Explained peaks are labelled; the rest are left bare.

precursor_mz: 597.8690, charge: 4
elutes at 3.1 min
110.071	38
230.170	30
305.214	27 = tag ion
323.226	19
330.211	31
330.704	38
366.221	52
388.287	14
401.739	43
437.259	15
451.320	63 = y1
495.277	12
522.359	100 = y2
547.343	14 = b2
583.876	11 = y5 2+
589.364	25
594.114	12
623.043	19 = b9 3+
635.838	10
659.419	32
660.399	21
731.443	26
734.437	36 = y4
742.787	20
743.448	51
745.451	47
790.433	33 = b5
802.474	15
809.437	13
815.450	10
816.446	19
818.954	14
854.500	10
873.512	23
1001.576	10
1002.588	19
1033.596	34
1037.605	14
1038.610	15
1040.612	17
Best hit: [TMTpro]-LEAGDK[TMTpro]K[TMTpro]PDAK[TMTpro] [99%]
PTMs: a TMTpro tag on the N-terminus, a TMTpro tag on K6, a TMTpro tag on K7 and a TMTpro tag on K11 | Formula: C82[13C]28H186N18[15N]8O30 | Calculated mass: 2387.4530 Da | Mass error: -2.6 ppm | Bond coverage: 6 of 10 | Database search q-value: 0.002 | Taxon: Homo sapiens | Residues whose order the peaks leave open: L1-E2, A3-D5, P8-D9

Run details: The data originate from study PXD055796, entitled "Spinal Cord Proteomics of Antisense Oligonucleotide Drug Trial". Taxonomy: Homo sapiens. Conditions of this sample: run type: fraction series; material: spinal cord tissue; extract: high-pH reversed-phase peptide fraction; fraction: 06. Digestion enzyme: trypsin. Mass spectrometer: Orbitrap Astral. Fragmentation method: HCD.